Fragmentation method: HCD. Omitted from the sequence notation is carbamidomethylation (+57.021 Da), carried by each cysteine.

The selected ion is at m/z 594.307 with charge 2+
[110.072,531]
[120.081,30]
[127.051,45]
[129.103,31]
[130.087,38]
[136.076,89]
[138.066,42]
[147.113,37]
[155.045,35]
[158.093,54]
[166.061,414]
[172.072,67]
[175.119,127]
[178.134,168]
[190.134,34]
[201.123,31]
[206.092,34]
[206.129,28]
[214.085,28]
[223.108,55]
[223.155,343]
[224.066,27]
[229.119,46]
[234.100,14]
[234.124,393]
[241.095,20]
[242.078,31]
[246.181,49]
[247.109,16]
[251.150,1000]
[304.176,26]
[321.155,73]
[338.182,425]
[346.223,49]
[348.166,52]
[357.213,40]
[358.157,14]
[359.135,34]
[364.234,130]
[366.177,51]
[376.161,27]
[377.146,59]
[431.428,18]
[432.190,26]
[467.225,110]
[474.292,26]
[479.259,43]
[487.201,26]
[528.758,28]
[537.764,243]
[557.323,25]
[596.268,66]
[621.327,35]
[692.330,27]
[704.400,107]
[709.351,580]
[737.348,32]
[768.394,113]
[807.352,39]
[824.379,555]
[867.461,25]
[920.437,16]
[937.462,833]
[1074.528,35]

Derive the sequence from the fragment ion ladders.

Precursor neutral mass is 1186.599 Da (m/z 594.307, charge state 2+).

The y series goes from the C-terminus, and its starting value is water plus a proton (19.018):
y1 175.119: +156.101 = R
y2 338.182: +163.063 = Y
y3 467.225: +129.043 = E
y4 596.268: +129.043 = E
y5 709.351: +113.083 = L/I
y6 824.379: +115.028 = D
y7 937.462: +113.083 = L/I
y8 1074.528: +137.066 = H
Gap from the last y ion to MH+: 113.08 = L/I

In the b series, reading runs from the N-terminus and begins at a proton (1.007):
b2 251.150: +250.143 = possibly H + L/I
b3 364.234: +113.084 = L/I
b4 479.259: +115.025 = D

IHLDLEEYR, calculated mass 1186.598 Da, is the peptide that was matched. These steps cannot tell L from I.

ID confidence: 0.99
Annotated peaks:
ion	m/z
H immonium	110.072
Y immonium	136.076
y1-NH3	158.093
y1	175.119
internal-LD-CO	201.123
a2	223.155
internal-LD	229.119
b2	251.150
y2-NH3	321.155
y2	338.182
b3-H2O	346.223
b3	364.234
internal-HLD	366.177
y3	467.225
b4	479.259
internal-DLEE	487.201
y8-H2O++	528.758
y8++	537.764
y4	596.268
y5-NH3	692.330
y5	709.351
y6-NH3	807.352
y6	824.379
y7-NH3	920.437
y7	937.462
y8	1074.528